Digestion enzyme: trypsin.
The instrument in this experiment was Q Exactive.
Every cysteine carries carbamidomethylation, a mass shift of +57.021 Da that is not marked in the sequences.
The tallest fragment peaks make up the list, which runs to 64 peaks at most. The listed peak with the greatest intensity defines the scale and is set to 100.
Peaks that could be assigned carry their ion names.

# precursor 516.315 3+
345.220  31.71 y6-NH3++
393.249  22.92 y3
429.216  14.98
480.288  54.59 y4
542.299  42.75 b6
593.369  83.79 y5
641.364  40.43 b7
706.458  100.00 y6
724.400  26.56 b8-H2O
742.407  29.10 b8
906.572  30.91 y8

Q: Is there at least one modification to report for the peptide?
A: Modifications to report: none.

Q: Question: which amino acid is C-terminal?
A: Lysine (K).

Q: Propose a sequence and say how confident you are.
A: {"GGKLDAVTVIISFVK": "confident"}

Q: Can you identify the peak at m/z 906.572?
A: The signal at m/z 906.572 is annotated y8: the last 8 residues (TVIISFVK), charge 1+.

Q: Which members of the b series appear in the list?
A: b6, b7 and b8.

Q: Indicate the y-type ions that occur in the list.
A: y3, y4, y5, y6 and y8.

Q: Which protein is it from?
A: Probable protein phosphatase 2C 62 (At4g33500, Q93V88), residues 706 to 720 (not unique: other genes encoding it, 2).